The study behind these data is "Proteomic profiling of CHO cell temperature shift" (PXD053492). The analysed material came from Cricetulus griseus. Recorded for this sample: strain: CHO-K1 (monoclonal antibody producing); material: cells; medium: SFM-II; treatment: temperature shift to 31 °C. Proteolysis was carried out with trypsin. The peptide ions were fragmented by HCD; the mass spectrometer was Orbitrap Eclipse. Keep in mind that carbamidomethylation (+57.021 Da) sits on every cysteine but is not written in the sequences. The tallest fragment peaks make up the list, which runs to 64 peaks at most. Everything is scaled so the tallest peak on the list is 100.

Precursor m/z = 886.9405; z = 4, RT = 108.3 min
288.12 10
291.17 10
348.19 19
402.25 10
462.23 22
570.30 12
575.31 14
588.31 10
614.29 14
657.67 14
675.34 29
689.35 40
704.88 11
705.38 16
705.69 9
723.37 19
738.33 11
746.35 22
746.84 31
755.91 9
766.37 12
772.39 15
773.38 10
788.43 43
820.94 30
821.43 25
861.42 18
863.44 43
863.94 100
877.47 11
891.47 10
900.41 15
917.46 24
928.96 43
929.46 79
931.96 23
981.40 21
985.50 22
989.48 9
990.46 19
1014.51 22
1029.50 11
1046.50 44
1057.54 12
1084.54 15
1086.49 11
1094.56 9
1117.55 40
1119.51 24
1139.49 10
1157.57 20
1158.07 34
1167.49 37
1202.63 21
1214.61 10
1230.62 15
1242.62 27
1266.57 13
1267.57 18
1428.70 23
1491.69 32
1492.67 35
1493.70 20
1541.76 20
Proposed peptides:
* TIGTKPVAHIDQFTTDMLGSAELAEEVNLNGSGK as its M+1 isotope: 50%
* TIGTKPVAHIDQ[Deamidated]FTTDMLGSAELAEEVNLNGSGK: 25%
* something unlisted: 25%
The extra dalton could be deamidation or an isotope peak.
Measured neutral mass: 3543.733 Da (M+1 peak)
Peak assignments (best match): 288.12 int SAE | 291.17 y3 | 348.19 y4 | 462.23 y5 | 575.31 y6 | 689.35 y7 | 704.88 b13(2+) | 705.38 b13(2+) iso1 | 788.43 y8 | 863.44 b16(2+) | 863.94 b16(2+) iso1 | 917.46 y9 | 928.96 b17(2+) | 929.46 b17(2+) iso1 | 985.50 b18(2+) | 1046.50 y10 | 1057.54 b20(2+) | 1084.54 b21-NH3(2+) | 1117.55 y11 | 1157.57 b22(2+) | 1158.07 b22(2+) iso1 | 1230.62 y12 | 1541.76 b29(2+)